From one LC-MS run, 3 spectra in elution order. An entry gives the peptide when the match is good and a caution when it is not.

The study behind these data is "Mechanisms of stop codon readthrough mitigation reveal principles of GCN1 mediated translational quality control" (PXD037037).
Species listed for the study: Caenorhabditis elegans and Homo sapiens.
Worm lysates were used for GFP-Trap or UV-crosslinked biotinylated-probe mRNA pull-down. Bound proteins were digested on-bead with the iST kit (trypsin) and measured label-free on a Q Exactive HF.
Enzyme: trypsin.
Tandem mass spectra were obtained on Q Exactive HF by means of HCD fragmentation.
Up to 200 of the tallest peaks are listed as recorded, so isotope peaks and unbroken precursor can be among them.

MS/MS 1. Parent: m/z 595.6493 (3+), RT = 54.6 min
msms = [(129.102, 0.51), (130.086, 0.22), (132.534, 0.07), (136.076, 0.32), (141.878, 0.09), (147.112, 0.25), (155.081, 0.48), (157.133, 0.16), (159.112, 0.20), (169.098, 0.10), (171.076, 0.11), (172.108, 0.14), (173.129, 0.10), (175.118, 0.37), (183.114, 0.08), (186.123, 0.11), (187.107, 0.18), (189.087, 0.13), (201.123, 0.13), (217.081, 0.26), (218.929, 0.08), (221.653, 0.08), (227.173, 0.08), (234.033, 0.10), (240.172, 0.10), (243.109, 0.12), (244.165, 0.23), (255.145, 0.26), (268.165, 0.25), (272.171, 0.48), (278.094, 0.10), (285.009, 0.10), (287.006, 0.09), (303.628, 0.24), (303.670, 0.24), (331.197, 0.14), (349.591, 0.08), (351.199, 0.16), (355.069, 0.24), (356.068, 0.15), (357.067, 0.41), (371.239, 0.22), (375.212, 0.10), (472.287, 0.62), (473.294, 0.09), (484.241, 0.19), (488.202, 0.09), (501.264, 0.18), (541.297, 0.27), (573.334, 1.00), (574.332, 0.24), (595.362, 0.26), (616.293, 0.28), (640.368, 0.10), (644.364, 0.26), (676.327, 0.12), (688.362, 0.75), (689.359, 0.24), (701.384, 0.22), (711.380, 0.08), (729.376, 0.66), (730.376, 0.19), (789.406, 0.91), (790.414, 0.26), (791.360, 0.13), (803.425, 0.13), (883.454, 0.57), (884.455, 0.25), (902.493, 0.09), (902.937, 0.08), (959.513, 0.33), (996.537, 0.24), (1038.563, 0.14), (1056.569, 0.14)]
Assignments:
* 175.118 = y1 +R
* 272.171 = y2 +P
* 371.239 = y3 +V
* 472.287 = y4 +T
* 573.334 = y5 +T
* 688.362 = y6 +D
* 789.406 = y7 +T
* 902.493 = y8 +L
* 959.513 = y9 +G
* 1056.569 = y10 +P
* 186.123 = b2 +KG
* 501.264 = b4 +EK[Carboxymethyl]
* 616.293 = b5 +D
* 729.376 = b6 +I
* 883.454 = b8 +PG
* 996.537 = b9 +L
* 255.145 = y2-NH3
* 1038.563 = y10-H2O
* 169.098 = b2-NH3
* 484.241 = b4-NH3
* 701.384 = a6
* 155.081 = internal PG
* 173.129 = internal TV-CO
* 183.114 = internal TV-H2O
* 189.087 = internal TD-CO
* 201.123 = internal TV
* 217.081 = internal TD
* 268.165 = internal IPG
* 473.294 = y4 isotope
* 574.332 = y5 isotope
* 730.376 = b6 isotope
* 790.414 = y7 isotope
* 884.455 = b8 isotope
ID: KGEK[Carboxymethyl]DIPGLTDTTVPR
Match confidence: fair
Competing matches: K[Carboxymethyl]GEKDIPGLTDTTVPR, speculative

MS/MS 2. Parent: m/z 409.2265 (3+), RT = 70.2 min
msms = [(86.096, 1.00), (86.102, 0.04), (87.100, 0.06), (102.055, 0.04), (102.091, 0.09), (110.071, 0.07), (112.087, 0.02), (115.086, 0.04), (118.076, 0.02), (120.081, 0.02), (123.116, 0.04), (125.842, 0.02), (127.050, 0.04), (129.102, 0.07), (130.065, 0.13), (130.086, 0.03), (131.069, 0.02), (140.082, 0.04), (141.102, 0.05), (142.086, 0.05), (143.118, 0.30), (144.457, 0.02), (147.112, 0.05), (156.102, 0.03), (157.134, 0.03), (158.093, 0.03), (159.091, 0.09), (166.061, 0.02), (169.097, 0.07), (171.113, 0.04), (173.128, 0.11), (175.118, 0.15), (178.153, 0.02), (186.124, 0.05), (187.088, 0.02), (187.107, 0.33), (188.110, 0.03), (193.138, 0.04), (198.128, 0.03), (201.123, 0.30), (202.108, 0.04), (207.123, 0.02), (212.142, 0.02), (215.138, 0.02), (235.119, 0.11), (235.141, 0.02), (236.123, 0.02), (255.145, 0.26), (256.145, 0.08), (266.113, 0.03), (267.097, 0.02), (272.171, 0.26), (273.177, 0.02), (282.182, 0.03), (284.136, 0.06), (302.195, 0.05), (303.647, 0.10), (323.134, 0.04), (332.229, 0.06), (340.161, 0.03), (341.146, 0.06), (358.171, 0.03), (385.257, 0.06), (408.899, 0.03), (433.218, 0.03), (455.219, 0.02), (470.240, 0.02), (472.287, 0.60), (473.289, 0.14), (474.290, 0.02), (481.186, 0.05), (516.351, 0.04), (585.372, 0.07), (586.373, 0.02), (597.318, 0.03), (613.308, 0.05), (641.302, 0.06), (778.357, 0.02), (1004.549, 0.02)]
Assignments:
* 175.118 = y1 +R
* 272.171 = y2 +P
* 385.257 = y3 +L
* 472.287 = y4 +S
* 585.372 = y5 +I
* 358.171 = b3 +GNK[Carboxymethyl]
* 455.219 = b4 +P
* 641.302 = b5 +W
* 158.093 = y1-NH3
* 255.145 = y2-NH3
* 340.161 = b3-H2O
* 341.146 = b3-NH3
* 613.308 = a5
* 173.128 = internal IS-CO
* 201.123 = internal IS
* 256.145 = internal PW-CO
* 284.136 = internal PW
* 470.240 = internal K[Carboxymethyl]PW
* 86.096 = Imm-L/I
* 112.087 = Imm-R-NH3
* 159.091 = Imm-W
* 87.100 = Imm-L/I isotope
* 273.177 = y2 isotope
* 473.289 = y4 isotope
* 474.290 = y4 2nd isotope
* 586.373 = y5 isotope
ID: GNK[Carboxymethyl]PWISLPR
Match confidence: fair
Competing matches: none found

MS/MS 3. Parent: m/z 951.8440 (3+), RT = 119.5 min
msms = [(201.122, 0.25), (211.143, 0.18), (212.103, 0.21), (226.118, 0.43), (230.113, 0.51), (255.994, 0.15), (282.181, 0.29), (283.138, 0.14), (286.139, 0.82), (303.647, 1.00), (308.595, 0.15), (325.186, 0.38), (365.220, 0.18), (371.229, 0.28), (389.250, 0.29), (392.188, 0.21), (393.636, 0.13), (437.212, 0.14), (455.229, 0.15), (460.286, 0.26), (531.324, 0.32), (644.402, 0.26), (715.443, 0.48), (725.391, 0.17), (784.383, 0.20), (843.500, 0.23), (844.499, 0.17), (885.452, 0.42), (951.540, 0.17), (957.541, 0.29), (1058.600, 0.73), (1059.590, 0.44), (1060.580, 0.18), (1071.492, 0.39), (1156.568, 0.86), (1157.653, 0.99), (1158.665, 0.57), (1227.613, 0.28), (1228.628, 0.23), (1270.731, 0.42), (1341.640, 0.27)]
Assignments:
* 389.250 = y3 +TLR
* 460.286 = y4 +A
* 531.324 = y5 +A
* 644.402 = y6 +L
* 715.443 = y7 +A
* 843.500 = y8 +Q
* 957.541 = y9 +N
* 1058.600 = y10 +T
* 1157.653 = y11 +V
* 1270.731 = y12 +I
* 455.229 = b5
* 784.383 = b8 +SEI
* 1071.492 = b11 +SEA
* 437.212 = b5-H2O
* 282.181 = internal APL
* 844.499 = y8 isotope
* 1158.665 = y11 isotope
ID: GPNSVSEISEAPLATQIVTNQALAATLR picked at isotope +2
Match confidence: good
Competing matches: none found
Calculated monoisotopic mass: 2850.5087 Da
Explained intensity: 43%